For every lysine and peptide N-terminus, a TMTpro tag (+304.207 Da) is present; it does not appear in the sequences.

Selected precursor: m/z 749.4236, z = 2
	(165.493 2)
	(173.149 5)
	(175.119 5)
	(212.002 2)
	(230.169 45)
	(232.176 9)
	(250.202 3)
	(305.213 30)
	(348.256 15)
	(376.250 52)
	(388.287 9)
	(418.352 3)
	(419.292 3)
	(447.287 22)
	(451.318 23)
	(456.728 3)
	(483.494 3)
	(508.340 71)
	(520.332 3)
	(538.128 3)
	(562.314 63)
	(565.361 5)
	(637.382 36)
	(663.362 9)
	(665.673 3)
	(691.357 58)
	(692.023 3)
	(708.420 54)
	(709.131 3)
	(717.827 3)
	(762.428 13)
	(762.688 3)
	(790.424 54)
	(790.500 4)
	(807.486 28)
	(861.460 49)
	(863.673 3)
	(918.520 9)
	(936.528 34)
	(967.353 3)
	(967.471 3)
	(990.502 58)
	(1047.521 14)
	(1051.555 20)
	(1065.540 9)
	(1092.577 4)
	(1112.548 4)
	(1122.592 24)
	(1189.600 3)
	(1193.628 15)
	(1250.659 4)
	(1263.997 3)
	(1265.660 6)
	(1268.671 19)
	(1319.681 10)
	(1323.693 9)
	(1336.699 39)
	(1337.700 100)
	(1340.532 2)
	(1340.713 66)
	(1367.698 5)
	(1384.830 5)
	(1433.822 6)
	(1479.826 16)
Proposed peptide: AADEVAEGK 99%
Elemental formula: C52[13C]14H110N12[15N]4O22
Precursor mass error: -0.3 ppm
Share of listed intensity explained: 62%
Bond coverage: 8 of 8
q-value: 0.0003
Protein: Fumarate hydratase, mitochondrial (Fh, P97807)
Protein positions: 120-128
Precursor neutral mass: 1496.833 Da
Order not shown by the fragments: none
Peak identities: tag ion 305.213, a1 348.256, b1 376.250, a2 419.292, b2 447.287, y1 451.318, y2 508.340, b3 562.314, y3 637.382, a4 663.362, b4 691.357, y4 708.420, a5 762.428, b5 790.424, y5 807.486, b6 861.460, y6-H2O 918.520, y6 936.528, b7 990.502, b8 1047.521, y7 1051.555, y8 1122.592

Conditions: The biological source of the sample is Mus musculus. Sample conditions: strain: C57BL/6J; genotype: wild type; mixed in run: ages 6, 15, 24 and 30 months. Peptides were generated by digestion with trypsin. Instrument: Orbitrap Fusion Lumos.